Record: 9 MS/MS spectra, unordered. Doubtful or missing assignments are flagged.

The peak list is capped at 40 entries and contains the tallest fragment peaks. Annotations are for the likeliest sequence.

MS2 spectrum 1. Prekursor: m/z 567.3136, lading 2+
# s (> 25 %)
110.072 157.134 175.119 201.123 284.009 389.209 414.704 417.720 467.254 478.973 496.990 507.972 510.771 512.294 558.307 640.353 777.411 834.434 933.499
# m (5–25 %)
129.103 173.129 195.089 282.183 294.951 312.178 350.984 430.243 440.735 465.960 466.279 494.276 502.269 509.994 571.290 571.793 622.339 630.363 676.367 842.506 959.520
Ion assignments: 175.119 y1 +R | 312.178 y2 +H | 512.294 y4 +SL | 640.353 y5 +Q | 777.411 y6 +H | 389.209 y6^2+ | 834.434 y7 +G | 417.720 y7^2+ | 933.499 y8 +V | 467.254 y8^2+ | 510.771 y9^2+ +S | 201.123 b2 +LS | 494.276 b5 +VGH | 282.183 b3-H2O | 173.129 a2 | 466.279 a5 | 558.307 precursor-H2O^2+ | 195.089 GH internal | 110.072 immonium H
Potential peptides:
  LSVGHQSLHR 99%
Explained intensity: 65%
Measured neutral mass: 1132.613 Da
Residues the ladder does not order: S7-L8

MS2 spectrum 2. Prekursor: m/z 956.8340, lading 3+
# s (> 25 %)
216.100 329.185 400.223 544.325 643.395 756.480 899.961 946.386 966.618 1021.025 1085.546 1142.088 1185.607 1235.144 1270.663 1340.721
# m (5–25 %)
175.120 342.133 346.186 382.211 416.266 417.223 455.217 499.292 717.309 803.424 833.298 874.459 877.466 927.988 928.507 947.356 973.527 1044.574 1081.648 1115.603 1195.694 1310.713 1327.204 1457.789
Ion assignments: 175.120 y1 +R | 346.186 y4 +GGG | 417.223 y5 +A | 803.424 y8 +SWL | 874.459 y9 +A | 973.527 y10 +V | 1044.574 y11 +A | 1115.603 y12 +A | 1340.721 y14 +PQ | 877.466 y20^2+ | 927.988 y21^2+ +T | 1021.025 y23^2+ +EG | 1085.546 y24^2+ +E | 1142.088 y25^2+ +L | 1185.607 y26^2+ +S | 1235.144 y27^2+ +V | 1270.663 y28^2+ +A | 1327.204 y29^2+ +L | 216.100 b2 +SQ | 329.185 b3 +L | 400.223 b4 +A | 499.292 b5 +V | 382.211 b4-H2O
Potential peptides:
  SQLAVSLEEGTGGGGGKPQAAVASWLAGGGR 99%
Explained intensity: 62%
Measured neutral mass: 2867.480 Da
Residues the ladder does not order: S1-Q2, E9-G10, G12-K17, P18-Q19, S24-L26

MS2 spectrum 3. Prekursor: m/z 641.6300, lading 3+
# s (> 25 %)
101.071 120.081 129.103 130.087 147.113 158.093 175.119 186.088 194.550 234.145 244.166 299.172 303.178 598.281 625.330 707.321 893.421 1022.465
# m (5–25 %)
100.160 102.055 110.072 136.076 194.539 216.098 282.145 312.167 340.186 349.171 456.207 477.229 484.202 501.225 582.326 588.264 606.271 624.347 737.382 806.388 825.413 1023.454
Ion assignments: 147.113 y1 +K | 234.145 y2 +S | 349.171 y3 +D | 477.229 y4 +Q | 606.271 y5 +E | 707.321 y6 +T | 806.388 y7 +V | 893.421 y8 +S | 1022.465 y9 +E | 186.088 b2 +NA | 299.172 b3 +L | 129.103 y1-H2O | 130.087 y1-NH3 | 588.264 y5-H2O | 282.145 b3-NH3 | 158.093 a2 | 216.098 QS internal | 101.071 immonium Q | 102.055 immonium E
Potential peptides:
  NALQSGNSQESVTEQDSK selected as M+1 90%
Explained intensity: 60%
Measured neutral mass: 1921.868 Da (M+1 peak)
Residues the ladder does not order: N1-A2, Q4-Q9

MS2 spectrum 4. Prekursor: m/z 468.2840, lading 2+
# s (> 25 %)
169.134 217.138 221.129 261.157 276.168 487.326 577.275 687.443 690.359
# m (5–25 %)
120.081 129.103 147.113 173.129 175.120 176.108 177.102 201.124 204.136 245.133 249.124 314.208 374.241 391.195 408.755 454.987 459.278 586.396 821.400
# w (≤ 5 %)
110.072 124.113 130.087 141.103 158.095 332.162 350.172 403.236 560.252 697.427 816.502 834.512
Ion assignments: 147.113 y1 +K | 204.136 y2 +G | 261.157 y3 +G | 374.241 y4 +L | 487.326 y5 +L | 586.396 y6 +V | 687.443 y7 +T | 834.512 y8 +F | 249.124 b2 +TF | 350.172 b3 +T | 129.103 y1-H2O | 130.087 y1-NH3 | 816.502 y8-H2O | 408.755 y8-H2O^2+ | 332.162 b3-H2O | 221.129 a2 | 459.278 precursor-H2O^2+ | 173.129 TV-CO internal | 201.124 TV internal | 314.208 TVL internal | 120.081 immonium F
Potential peptides:
  TFTVLLGGK 99%
Explained intensity: 52%
Measured neutral mass: 934.553 Da
Residues the ladder does not order: none

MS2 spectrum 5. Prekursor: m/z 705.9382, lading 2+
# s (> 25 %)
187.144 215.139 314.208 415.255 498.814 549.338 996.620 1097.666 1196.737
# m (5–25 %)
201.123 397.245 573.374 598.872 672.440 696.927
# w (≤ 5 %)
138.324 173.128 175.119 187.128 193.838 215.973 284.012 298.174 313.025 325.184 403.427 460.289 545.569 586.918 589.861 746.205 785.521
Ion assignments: 175.119 y1 +R | 460.289 y4 +SVV | 573.374 y5 +I | 672.440 y6 +V | 785.521 y7 +I | 996.620 y9 +PN | 498.814 y9^2+ | 1097.666 y10 +T | 549.338 y10^2+ | 1196.737 y11 +V | 598.872 y11^2+ | 215.139 b2 +TI | 314.208 b3 +V | 415.255 b4 +T | 397.245 b4-H2O | 187.144 a2 | 696.927 precursor-H2O^2+ | 173.128 VT-CO internal | 201.123 VT internal
Potential peptides:
  TIVTPNIVISVVR 99%
Explained intensity: 94%
Measured neutral mass: 1409.862 Da
Residues the ladder does not order: T1-I2, P5-N6, S10-V12

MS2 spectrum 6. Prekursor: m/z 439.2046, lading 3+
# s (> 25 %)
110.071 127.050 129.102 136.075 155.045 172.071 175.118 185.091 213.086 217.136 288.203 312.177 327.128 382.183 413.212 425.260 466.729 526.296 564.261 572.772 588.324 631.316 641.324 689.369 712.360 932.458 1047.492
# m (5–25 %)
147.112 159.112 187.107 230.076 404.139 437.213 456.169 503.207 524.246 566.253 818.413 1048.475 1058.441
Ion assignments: 175.118 y1 +R | 312.177 y2 +H | 425.260 y3 +L | 588.324 y4 +Y | 689.369 y5 +T | 818.413 y6 +E | 932.458 y7 +N | 466.729 y7^2+ | 1047.492 y8 +D | 524.246 y8^2+ | 572.772 y9^2+ +P | 382.183 y9^3+ | 172.071 b2 +GN | 564.261 y9-NH3^2+ | 155.045 b2-NH3 | 185.091 PD-CO internal | 213.086 PD internal | 230.076 DN internal | 327.128 NPD internal | 456.169 PDNE internal | 110.071 immonium H | 136.075 immonium Y
Potential peptides:
  GNPDNETYLHR 99%
Explained intensity: 66%
Measured neutral mass: 1314.592 Da
Residues the ladder does not order: G1-N2

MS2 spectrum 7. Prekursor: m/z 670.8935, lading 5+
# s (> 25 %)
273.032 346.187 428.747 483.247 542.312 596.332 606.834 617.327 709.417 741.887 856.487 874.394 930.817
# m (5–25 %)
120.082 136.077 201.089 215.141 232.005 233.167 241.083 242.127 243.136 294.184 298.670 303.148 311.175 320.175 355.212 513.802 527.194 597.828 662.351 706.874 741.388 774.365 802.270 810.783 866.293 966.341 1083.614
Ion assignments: 346.187 y3 +GNR | 483.247 y4 +H | 242.127 y4^2+ | 596.332 y5 +L | 298.670 y5^2+ | 709.417 y6 +I | 355.212 y6^2+ | 856.487 y7 +F | 428.747 y7^2+ | 513.802 y9^2+ +GI | 1083.614 y10 +G | 542.312 y10^2+ | 606.834 y11^2+ +E | 706.874 y13^2+ +AE | 597.828 y11-H2O^2+ | 662.351 y12-H2O^2+ | 201.089 EA internal | 320.175 YR internal | 120.082 immonium F | 136.077 immonium Y
Potential peptides:
  [Carbamyl]-N[Deamidated]YRPDHC[Carbamidomethyl]IYGSNC[Carbamidomethyl]QEAEEGGIFILHGNR 40%
  [Carbamyl]-NYRPDHC[Carbamidomethyl]IYGSN[Deamidated]C[Carbamidomethyl]QEAEEGGIFILHGNR 20%
  [Carbamyl]-NYRPDHC[Carbamidomethyl]IYGSNC[Carbamidomethyl]Q[Deamidated]EAEEGGIFILHGNR 15%
  [Carbamyl]-NYRPDHC[Carbamidomethyl]IYGSNC[Carbamidomethyl]QEAEEGGIFILHGNR selected as M+1 15%
Measured neutral mass: 3349.431 Da

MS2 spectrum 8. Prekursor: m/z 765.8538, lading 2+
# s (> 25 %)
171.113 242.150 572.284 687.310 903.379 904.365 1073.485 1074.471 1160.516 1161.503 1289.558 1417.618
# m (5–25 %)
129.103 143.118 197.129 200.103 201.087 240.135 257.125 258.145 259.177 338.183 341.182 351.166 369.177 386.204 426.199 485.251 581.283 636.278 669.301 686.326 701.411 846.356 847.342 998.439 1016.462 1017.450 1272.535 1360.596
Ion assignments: 338.183 y2 +RY | 485.251 y3 +F | 572.284 y4 +S | 687.310 y5 +N[Deamidated] | 847.342 y6 +C[Carbamidomethyl] | 904.365 y7 +G | 1017.450 y8 +L | 1074.471 y9 +G | 1161.503 y10 +S | 1289.558 y11 +Q | 1360.596 y12 +A | 1417.618 y13 +G | 171.113 b2 +IG | 242.150 b3 +A | 669.301 y5-H2O | 1272.535 y11-NH3 | 636.278 y11-H2O^2+ | 143.118 a2 | 200.103 AQ internal | 240.135 SGL-H2O internal | 257.125 GAQ internal | 258.145 SGL internal | 386.204 QSGL internal
Potential peptides:
  IGAQSGLGC[Carbamidomethyl]N[Deamidated]SFRY 80%
  IGAQ[Deamidated]SGLGC[Carbamidomethyl]NSFRY 20%
Measured neutral mass: 1529.693 Da

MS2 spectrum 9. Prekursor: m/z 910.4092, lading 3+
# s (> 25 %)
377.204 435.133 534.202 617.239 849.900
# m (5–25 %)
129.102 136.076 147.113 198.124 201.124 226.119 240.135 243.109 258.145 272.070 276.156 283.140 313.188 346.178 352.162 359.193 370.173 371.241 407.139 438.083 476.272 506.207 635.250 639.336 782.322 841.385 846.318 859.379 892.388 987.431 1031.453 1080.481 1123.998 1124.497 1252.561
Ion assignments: 849.900 y15^2+ | 987.431 y17^2+ +C[Carbamidomethyl]D | 1080.481 y19^2+ +SV | 1123.998 y20^2+ +S | 1252.561 y23^2+ +GSL | 226.119 b2 +PQ | 283.140 b3 +G | 370.173 b4 +S | 1031.453 b10 | 841.385 y15-NH3^2+ | 352.162 b4-H2O | 198.124 a2 | 240.135 GSL-H2O internal | 243.109 GGQ internal | 258.145 GSL internal | 313.188 NVV internal | 1124.497 y20^2+ M+1
Potential peptides:
  PQGSLSSVC[Carbamidomethyl]DPNGGQC[Carbamidomethyl]QC[Carbamidomethyl]RPNVVGR 90%
Explained intensity: 35%
Measured neutral mass: 2728.206 Da
Residues the ladder does not order: P1-Q2, S7-V8, C9-D10, P11-R25

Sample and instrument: Biological source: Homo sapiens. Frag. method: HCD.